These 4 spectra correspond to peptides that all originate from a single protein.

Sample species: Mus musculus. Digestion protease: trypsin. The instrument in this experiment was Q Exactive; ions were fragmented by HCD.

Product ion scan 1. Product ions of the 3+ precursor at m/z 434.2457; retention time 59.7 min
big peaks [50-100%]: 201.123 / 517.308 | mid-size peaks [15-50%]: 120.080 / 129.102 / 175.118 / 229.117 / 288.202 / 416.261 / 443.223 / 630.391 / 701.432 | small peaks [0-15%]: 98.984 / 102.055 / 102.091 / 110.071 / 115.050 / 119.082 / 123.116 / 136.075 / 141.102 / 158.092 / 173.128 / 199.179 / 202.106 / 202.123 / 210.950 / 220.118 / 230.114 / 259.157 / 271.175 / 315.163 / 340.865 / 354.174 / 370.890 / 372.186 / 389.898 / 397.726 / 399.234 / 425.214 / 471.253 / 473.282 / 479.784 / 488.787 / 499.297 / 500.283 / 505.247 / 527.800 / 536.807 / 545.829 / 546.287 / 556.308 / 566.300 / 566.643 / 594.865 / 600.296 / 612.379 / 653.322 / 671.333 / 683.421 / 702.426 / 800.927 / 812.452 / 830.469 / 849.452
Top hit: DLK(gg)EALTQLR, near certain
Marked peaks:
  102.055 E immonium
  158.092 y1-NH3
  175.118 y1
  201.123 a2
  229.117 b2
  230.114 internal-TQ
  259.157 y4^2+
  271.175 y2-NH3
  288.202 y2
  354.174 internal-K(gg)E-H2O
  372.186 internal-K(gg)E
  399.234 y3-NH3
  416.261 y3
  425.214 internal-K(gg)EA-H2O
  443.223 internal-K(gg)EA
  471.253 b3
  499.297 y4-H2O
  500.283 y4-NH3
  517.308 y4
  527.800 y8-H2O^2+
  536.807 y8^2+
  556.308 internal-LK(gg)EA
  600.296 b4
  612.379 y5-H2O
  630.391 y5
  653.322 b5-H2O
  671.333 b5
  683.421 y6-H2O
  701.432 y6
  812.452 y7-H2O
  830.469 y7

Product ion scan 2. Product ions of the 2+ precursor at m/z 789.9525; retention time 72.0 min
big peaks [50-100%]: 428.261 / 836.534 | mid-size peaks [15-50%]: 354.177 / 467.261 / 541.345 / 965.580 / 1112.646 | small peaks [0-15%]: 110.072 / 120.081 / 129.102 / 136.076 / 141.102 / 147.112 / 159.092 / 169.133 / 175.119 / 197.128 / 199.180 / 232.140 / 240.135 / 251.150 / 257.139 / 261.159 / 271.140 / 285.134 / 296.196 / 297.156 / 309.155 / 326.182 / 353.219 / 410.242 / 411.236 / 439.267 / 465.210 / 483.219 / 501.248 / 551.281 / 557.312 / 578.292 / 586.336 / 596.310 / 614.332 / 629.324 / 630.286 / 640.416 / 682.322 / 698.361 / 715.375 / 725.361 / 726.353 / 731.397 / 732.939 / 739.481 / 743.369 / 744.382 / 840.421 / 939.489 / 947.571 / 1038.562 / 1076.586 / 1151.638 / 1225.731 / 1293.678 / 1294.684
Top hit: (pyro)-QK(gg)LFEPVVIPVGR, near certain
Marked peaks:
  120.081 F immonium
  169.133 internal-PV-CO
  175.119 y1
  197.128 internal-PV
  232.140 y2
  261.159 internal-LF
  296.196 internal-PVV
  326.182 a2
  354.177 b2
  411.236 y4-NH3
  428.261 y4
  439.267 a3
  467.261 b3
  541.345 y5
  586.336 a4
  614.332 b4
  640.416 y6
  715.375 a5
  725.361 b5-H2O
  726.353 b5-NH3
  739.481 y7
  743.369 b5
  836.534 y8
  840.421 b6
  939.489 b7
  947.571 y9-H2O
  965.580 y9
  1038.562 b8
  1112.646 y10
  1151.638 b9
  1225.731 y11

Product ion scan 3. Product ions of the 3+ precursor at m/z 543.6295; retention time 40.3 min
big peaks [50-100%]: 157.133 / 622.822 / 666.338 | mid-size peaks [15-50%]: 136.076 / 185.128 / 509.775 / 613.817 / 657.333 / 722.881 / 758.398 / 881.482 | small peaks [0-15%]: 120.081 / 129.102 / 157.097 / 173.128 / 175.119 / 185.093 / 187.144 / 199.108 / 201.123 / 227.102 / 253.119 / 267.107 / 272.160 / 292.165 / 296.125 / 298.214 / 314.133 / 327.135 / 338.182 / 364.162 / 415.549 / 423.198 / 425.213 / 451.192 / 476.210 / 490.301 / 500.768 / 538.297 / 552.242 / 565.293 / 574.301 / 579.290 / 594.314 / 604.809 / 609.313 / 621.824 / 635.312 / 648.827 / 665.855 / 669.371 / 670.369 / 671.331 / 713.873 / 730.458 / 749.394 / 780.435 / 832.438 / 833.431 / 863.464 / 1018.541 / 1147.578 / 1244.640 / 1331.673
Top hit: LALSPEHTK(gg)LSYR, near certain
Marked peaks:
  136.076 Y immonium
  157.097 internal-SP-CO
  157.133 a2
  173.128 internal-LS-CO
  175.119 y1
  185.093 internal-SP
  185.128 b2
  199.108 internal-PE-CO
  201.123 internal-LS
  227.102 internal-PE
  267.107 internal-EH
  272.160 internal-ALS
  296.125 internal-SPE-H2O
  298.214 b3
  314.133 internal-SPE
  338.182 y2
  364.162 internal-PEH
  425.213 y3
  451.192 internal-SPEH
  500.768 y7-H2O^2+
  509.775 y7^2+
  538.297 y4
  565.293 y8-H2O^2+
  574.301 y8^2+
  613.817 y9-H2O^2+
  622.822 y9^2+
  657.333 y10-H2O^2+
  666.338 y10^2+
  713.873 y11-H2O^2+
  722.881 y11^2+
  749.394 y12-H2O^2+
  758.398 y12^2+
  780.435 y5
  881.482 y6
  1018.541 y7
  1147.578 y8
  1244.640 y9
  1331.673 y10

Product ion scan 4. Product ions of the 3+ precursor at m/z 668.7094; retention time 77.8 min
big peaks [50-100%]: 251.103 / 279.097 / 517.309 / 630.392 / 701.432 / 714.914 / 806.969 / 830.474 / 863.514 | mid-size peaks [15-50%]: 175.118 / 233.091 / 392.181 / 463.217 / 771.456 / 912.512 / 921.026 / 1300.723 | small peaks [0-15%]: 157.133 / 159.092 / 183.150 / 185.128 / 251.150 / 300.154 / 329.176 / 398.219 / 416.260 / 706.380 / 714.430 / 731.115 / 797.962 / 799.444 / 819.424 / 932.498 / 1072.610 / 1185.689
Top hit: YDLAIKDLK(gg)EALTQLR, near certain
Marked peaks:
  157.133 internal-LA-CO
  175.118 y1
  185.128 internal-LA
  251.103 a2
  279.097 b2
  300.154 internal-DLA
  392.181 b3
  416.260 y3
  463.217 b4
  517.309 y4
  630.392 y5
  701.432 y6
  714.914 y11^2+
  771.456 y12^2+
  797.962 y13-H2O^2+
  806.969 y13^2+
  819.424 b7
  830.474 y7
  863.514 y14^2+
  912.512 y15-NH3^2+
  921.026 y15^2+
  932.498 b8
  1072.610 y8
  1185.689 y9
  1300.723 y10

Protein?
Neutrophil cytosol factor 2 (Ncf2, O70145).

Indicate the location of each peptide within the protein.
YDLAIKDLKEALTQLR (87-102), DLKEALTQLR (93-102), QKLFEPVVIPVGR (169-181), LALSPEHTKLSYR (382-394).

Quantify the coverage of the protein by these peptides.
The coverage comes to 42 of 525 residues, or 8%.